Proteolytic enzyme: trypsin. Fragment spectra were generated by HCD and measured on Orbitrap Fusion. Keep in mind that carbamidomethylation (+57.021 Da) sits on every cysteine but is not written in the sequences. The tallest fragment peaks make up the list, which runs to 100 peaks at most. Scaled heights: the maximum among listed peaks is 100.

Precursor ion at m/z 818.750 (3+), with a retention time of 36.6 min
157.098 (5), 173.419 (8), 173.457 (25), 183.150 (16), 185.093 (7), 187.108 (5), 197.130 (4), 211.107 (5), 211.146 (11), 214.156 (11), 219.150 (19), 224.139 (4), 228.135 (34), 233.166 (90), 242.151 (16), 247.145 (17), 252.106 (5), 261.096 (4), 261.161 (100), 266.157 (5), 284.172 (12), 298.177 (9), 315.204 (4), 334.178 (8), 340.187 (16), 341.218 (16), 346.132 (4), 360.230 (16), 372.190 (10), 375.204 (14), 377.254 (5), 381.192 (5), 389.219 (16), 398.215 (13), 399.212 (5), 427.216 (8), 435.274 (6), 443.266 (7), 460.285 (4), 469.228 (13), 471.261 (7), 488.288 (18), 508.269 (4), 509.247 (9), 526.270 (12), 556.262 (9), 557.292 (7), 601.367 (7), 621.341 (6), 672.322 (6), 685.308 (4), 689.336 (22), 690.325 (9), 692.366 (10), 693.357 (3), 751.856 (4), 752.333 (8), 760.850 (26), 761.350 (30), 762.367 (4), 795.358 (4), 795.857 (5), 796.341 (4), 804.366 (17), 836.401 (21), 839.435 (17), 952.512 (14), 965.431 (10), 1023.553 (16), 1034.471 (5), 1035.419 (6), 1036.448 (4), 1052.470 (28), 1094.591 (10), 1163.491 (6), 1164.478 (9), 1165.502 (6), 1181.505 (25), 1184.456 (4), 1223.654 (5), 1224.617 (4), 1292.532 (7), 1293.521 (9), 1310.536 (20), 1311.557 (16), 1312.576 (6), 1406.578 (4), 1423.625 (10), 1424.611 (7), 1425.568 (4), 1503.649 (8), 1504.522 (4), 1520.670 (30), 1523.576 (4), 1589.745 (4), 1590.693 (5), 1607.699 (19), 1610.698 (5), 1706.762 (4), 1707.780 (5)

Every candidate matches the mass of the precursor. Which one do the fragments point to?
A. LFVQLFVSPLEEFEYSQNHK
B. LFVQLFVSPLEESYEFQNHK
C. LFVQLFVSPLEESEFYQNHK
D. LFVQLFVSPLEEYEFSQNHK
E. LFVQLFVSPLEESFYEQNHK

Pick C, LFVQLFVSPLEESEFYQNHK.

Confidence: confident
Peak annotations: b2 at 261.16, a2 at 233.17, int. VQ at 228.14, y12^2 isotope at 761.35, y12 at 1520.67, y8 at 1052.47, y12^2 at 760.85, y9 at 1181.51, y5 at 689.34, y6 at 836.40, y10 at 1310.54, y13 at 1607.70, int. FV-CO at 219.15, b4 at 488.29, y13^2 at 804.37, int. FV at 247.15, b3 at 360.23, int. VQL at 341.22, int. QLF at 389.22, int. PLE at 340.19, y3 at 398.22, int. PLEE at 469.23, y4 at 526.27, y2 at 284.17, y7 at 965.43, y11 at 1423.63, y4-NH3 at 509.25, y9-NH3 at 1164.48, int. SPL at 298.18, int. PLEES at 556.26, y10-NH3 at 1293.52, y12-NH3^2 at 752.33, int. SPLE at 427.22, y12-NH3 at 1503.65, y10-H2O at 1292.53, b4-NH3 at 471.26, b5 at 601.37, y9-H2O at 1163.49, y5-NH3 at 672.32, y13-NH3 at 1590.69, int. VS at 187.11, y13-NH3^2 at 795.86, y3-NH3 at 381.19, y8-H2O at 1034.47, int. NH at 252.11, y14 at 1706.76, y12-H2O^2 at 751.86, y13-H2O^2 at 795.36, y13-H2O at 1589.75
Apparently also in the isolation window: GGAGGDEAALFAADLFR (2+, m/z 819.40): y6 at 692.37, y7 at 839.44, y9 at 1023.55, y10 at 1094.59